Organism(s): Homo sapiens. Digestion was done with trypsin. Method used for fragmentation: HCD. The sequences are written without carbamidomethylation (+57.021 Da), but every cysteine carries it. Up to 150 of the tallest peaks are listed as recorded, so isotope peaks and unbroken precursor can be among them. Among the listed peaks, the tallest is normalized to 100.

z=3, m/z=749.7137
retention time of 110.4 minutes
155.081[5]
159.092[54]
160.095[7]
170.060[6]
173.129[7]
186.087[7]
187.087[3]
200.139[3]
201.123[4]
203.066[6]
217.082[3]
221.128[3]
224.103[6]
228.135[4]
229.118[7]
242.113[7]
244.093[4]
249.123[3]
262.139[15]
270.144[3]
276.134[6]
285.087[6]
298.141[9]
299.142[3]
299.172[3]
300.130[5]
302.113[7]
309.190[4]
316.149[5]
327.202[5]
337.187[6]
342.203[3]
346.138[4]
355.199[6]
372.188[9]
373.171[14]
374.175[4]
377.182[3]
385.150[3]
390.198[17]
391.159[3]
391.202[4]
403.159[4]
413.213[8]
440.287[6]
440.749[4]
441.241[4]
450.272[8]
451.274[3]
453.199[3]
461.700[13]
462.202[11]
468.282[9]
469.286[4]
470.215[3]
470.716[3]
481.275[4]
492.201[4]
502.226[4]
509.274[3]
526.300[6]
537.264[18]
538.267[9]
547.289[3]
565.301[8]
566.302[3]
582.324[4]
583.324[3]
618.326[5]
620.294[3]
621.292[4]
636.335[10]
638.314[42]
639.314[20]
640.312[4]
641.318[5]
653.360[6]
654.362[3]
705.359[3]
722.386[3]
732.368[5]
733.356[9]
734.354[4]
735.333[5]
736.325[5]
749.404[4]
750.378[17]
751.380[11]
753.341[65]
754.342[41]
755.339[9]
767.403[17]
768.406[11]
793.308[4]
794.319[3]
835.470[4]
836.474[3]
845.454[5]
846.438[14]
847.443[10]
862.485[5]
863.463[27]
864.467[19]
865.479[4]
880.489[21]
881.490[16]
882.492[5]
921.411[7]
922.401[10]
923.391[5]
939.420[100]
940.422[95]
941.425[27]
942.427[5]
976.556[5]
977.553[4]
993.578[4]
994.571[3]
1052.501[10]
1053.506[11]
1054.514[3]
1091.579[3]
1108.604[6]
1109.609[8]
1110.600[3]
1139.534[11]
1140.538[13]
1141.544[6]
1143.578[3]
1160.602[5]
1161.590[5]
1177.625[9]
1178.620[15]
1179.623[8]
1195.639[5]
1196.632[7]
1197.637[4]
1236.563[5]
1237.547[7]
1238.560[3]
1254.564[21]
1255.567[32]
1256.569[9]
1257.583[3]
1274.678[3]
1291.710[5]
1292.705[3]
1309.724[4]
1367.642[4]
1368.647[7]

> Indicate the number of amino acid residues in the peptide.
It has 20 residues.

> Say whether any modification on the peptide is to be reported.
Affirmative: deamidation on N19.

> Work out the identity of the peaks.
262.139 y2+, 390.198 y3+, 537.264 y4+, 638.314 y5+, 753.341 y6+, 939.420 y7+, 470.215 y7++, 1052.501 y8+, 1139.534 y9+, 1254.564 y10+, 1367.642 y11+, 155.081 b2+, 242.113 b3+, 355.199 b4+, 468.282 b5+, 582.324 b6+, 653.360 b7+, 767.403 b8+, 880.489 b9+, 993.578 b10+, 1108.604 b11+, 1195.639 b12+, 372.188 y3-H2O+, 373.171 y3-NH3+, 187.087 y3-NH3++, 621.292 y5-NH3+, 735.333 y6-H2O+, 921.411 y7-H2O+, 922.401 y7-NH3+, 461.700 y7-NH3++, 1236.563 y10-H2O+, 1237.547 y10-NH3+, 224.103 b3-H2O+, 337.187 b4-H2O+, 450.272 b5-H2O+, 565.301 b6-NH3+, 636.335 b7-NH3+, 862.485 b9-H2O+, 863.463 b9-NH3+, 1091.579 b11-NH3+, 1177.625 b12-H2O+, 327.202 a4+, 440.287 a5+, 173.129 int. SL-CO, 186.087 int. NA, 200.139 int. LN-CO, 201.123 int. SL, 203.066 int. DS, 217.082 int. DT, 221.128 int. TF-CO, 228.135 int. LN, 229.118 int. LD, 244.093 int. QN[Deamidated], 249.123 int. TF, 276.134 int. FQ, 298.141 int. LDS-H2O, 299.172 int. LNA, 300.130 int. NAN, 302.113 int. WD, 316.149 int. LDS, 342.203 int. LLD, 377.182 int. TFQ, 385.150 int. WDT-H2O, 391.159 int. FQN[Deamidated], 403.159 int. WDT, 413.213 int. LNAN, 502.226 int. DSLW, 159.092 W immonium, 160.095 W immonium iso1, 299.142 int. LDS-H2O iso1, 374.175 y3-NH3+ iso1, 391.202 y3+ iso1, 451.274 b5-H2O+ iso1, 462.202 y7-NH3++ iso1, 469.286 b5+ iso1, 470.716 y7++ iso1, 538.267 y4+ iso1, 566.302 b6-NH3+ iso1, 583.324 b6+ iso1, 639.314 y5+ iso1, 640.312 y5+ iso2, 654.362 b7+ iso1, 754.342 y6+ iso1, 755.339 y6+ iso2, 768.406 b8+ iso1, 864.467 b9-NH3+ iso1, 881.490 b9+ iso1, 882.492 b9+ iso2, 940.422 y7+ iso1, 941.425 y7+ iso2, 942.427 y7+ iso3, 1053.506 y8+ iso1, 1054.514 y8+ iso2, 1109.609 b11+ iso1, 1140.538 y9+ iso1, 1141.544 y9+ iso2, 1196.632 b12+ iso1, 1197.637 b12+ iso2, 1238.560 y10-NH3+ iso1, 1255.567 y10+ iso1, 1256.569 y10+ iso2, 1257.583 y10+ iso3

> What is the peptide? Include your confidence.
GPSLLNANLLDSLWDTFQN[Deamidated]K
How sure: very high

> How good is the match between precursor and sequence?
Against the calculated m/z of 749.7146, the error is -1.2 ppm.

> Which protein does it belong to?
Collagen alpha-6(VI) chain (COL6A6, A6NMZ7), residues 1272 to 1291.

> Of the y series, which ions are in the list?
y2, y3, y4, y5, y6, y7, y8, y9, y10 and y11.

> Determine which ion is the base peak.
m/z 939.420 is identified as y7+, representing the last 7 residues (WDTFQNK), charge 1+.